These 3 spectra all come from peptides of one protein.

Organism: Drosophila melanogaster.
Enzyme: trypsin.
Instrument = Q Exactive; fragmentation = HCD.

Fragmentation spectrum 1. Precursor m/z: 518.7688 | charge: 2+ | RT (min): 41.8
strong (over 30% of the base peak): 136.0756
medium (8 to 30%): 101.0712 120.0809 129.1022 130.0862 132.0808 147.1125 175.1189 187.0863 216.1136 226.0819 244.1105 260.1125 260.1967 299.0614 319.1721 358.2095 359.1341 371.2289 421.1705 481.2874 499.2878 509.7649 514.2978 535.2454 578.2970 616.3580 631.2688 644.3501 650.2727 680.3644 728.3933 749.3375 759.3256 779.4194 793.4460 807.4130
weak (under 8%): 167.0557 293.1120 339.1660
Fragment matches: 147.1125 y1 | 260.1967 y2 | 680.3644 y5 | 793.4460 y6 | 129.1022 y1-H2O | 130.0862 y1-NH3 | 371.2289 y3-NH3 | 499.2878 y4-H2O | 226.0819 b2-H2O | 339.1660 b3-H2O | 631.2688 b5-H2O | 759.3256 b6-H2O | 101.0712 a1 | 509.7649 precursor-H2O^2+ | 293.1120 internal YE | 421.1705 internal YEQ | 136.0756 Imm-Y
Peptide: QDLYEQLK, secure

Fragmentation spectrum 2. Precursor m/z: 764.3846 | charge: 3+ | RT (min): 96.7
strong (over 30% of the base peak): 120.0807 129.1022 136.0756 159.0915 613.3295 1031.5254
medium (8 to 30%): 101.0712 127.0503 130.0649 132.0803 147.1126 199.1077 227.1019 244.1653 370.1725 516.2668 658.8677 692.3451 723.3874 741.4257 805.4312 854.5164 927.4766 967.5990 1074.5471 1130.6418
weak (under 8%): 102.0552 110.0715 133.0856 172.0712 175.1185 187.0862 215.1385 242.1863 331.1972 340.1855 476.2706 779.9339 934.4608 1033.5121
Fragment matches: 147.1126 y1 | 476.2706 y4 | 692.3451 y6 | 805.4312 y7 | 1031.5254 y9 | 516.2668 y9^2+ | 242.1863 b2 | 927.4766 b8 | 1074.5471 b9 | 129.1022 y1-H2O | 340.1855 b3-NH3 | 199.1077 internal PE-CO | 227.1019 internal PE | 102.0552 Imm-E | 120.0807 Imm-F | 159.0915 Imm-W
Peptide: KLDNIVDEFWPEISESIEK, secure

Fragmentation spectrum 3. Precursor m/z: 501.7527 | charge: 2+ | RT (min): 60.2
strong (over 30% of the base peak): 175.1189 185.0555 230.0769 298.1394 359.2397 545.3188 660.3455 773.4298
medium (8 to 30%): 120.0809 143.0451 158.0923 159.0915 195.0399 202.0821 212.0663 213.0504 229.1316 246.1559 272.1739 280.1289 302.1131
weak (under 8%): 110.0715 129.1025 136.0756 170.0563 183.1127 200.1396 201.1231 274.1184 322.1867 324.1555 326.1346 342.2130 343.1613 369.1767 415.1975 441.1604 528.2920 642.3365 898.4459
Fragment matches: 175.1189 y1 | 246.1559 y2 | 359.2397 y3 | 545.3188 y4 | 660.3455 y5 | 773.4298 y6 | 230.0769 b2 | 343.1613 b3 | 158.0923 y1-NH3 | 229.1316 y2-NH3 | 342.2130 y3-NH3 | 528.2920 y4-NH3 | 642.3365 y5-H2O | 212.0663 b2-H2O | 213.0504 b2-NH3 | 326.1346 b3-NH3 | 441.1604 b4-NH3 | 202.0821 a2 | 274.1184 internal DW-CO | 302.1131 internal DW | 415.1975 internal LDW | 159.0915 Imm-W
Peptide: DNLDWLAR, secure

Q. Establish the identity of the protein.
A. 26S proteasome non-ATPase regulatory subunit 1 (Rpn2, Q9V3P6).

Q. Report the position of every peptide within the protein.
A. KLDNIVDEFWPEISESIEK (27-45), DNLDWLAR (403-410), QDLYEQLK (506-513).

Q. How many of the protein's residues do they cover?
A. Sequence coverage is 3% (35 of 1020 residues).